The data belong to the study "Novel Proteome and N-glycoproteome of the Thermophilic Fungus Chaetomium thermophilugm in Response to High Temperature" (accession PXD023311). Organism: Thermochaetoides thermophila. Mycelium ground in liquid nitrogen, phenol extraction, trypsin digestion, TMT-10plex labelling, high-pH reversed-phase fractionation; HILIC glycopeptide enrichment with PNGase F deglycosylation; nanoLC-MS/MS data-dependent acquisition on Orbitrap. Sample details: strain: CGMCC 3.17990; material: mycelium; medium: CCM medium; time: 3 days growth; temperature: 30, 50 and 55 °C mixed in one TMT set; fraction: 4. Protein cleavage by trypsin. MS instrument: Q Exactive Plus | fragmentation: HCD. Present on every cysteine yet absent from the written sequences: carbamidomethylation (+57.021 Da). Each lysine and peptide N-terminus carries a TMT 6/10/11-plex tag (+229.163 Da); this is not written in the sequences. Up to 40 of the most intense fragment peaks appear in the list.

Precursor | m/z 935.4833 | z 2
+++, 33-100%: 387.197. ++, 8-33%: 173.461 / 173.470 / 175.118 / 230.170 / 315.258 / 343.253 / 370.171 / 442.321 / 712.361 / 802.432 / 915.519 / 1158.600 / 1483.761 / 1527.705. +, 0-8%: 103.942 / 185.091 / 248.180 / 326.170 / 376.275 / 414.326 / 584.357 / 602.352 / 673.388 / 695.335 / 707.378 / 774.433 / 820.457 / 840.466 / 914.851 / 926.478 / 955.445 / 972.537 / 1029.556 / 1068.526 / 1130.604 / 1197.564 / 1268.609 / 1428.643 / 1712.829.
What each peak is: 175.12 y1 | 387.20 y3 | 712.36 y6 | 955.45 y9 | 1068.53 y10 | 1197.56 y11 | 1268.61 y12 | 1428.64 y13 | 1527.71 y14 | 343.25 b1 | 442.32 b2 | 602.35 b3 | 673.39 b4 | 802.43 b5 | 915.52 b6 | 972.54 b7 | 1029.56 b8 | 1158.60 b9 | 1483.76 b12 | 370.17 y3-NH3 | 695.34 y6-NH3 | 315.26 a1 | 414.33 a2 | 774.43 a5 | 1130.60 a9 | 926.48 parent-H2O^2+ | 326.17 int(PLD) | 230.17 tag ion
Rank 1: IVCAELGGEPLDPDR
Estimated probability: 99%
Runners-up: n/a
PTMs: only the fixed ones
Monoisotopic mass: 1868.9505 Da
Precursor mass error: +0.8 ppm
Explained intensity: 84%
Bond coverage: 11 of 14
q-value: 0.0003
Source protein: 5'-Nucleotidase C-terminal domain-containing protein (CTHT_0064850, G0SG31)
Location: 378-392
Taxon: Chaetomium thermophilum
Residues the ladder does not order: P10-D12, P13-D14